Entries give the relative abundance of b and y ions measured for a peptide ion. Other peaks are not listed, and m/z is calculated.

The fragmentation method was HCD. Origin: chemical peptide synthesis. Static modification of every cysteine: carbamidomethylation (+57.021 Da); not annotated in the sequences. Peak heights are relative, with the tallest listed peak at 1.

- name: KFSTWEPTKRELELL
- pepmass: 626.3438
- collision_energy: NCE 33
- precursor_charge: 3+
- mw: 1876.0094
# Ion m/z	Abund	assignment
132.10	1.00	y1
245.19	0.49	y2
276.17	0.21	b2
325.67	0.05	b5++
363.20	0.09	b3
374.23	0.01	y3
390.19	0.02	b6++
450.78	0.02	y7++
464.25	0.12	b4
501.30	0.01	y8++
549.83	0.29	y9++
614.35	0.04	y10++
631.34	0.02	b10++
650.33	0.19	b5
695.86	0.05	b11++
707.39	0.06	y11++
752.40	0.11	b12++
757.91	0.07	y12++
772.46	0.07	y6
779.37	0.19	b6
801.43	0.34	y13++
816.92	0.54	b13++
873.46	0.17	b14++
874.96	0.26	y14++
900.55	0.07	y7
1001.60	0.06	y8
1098.65	0.47	y9
1227.69	0.06	y10

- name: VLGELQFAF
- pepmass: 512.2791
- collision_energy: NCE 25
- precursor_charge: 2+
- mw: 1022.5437
# Ion m/z	Abund	assignment
166.09	1.00	y1
213.16	0.14	b2
237.12	0.02	y2
811.40	0.41	y7
858.47	0.55	b8
924.48	0.07	y8

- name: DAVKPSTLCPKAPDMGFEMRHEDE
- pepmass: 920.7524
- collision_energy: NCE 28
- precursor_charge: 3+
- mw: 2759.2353
# Ion m/z	Abund	assignment
148.06	0.06	y1
187.07	0.14	b2
286.14	0.20	b3
634.84	0.24	b12++
740.88	0.09	b14++
746.80	0.11	y12++
782.31	0.08	y13++
894.89	0.14	y15++
972.48	0.16	b9
974.90	0.06	y16++
1125.48	0.05	y19++
1149.46	0.08	y9
1174.01	1.00	y20++
1238.06	0.07	y21++
1280.50	0.08	y10
1492.58	0.08	y12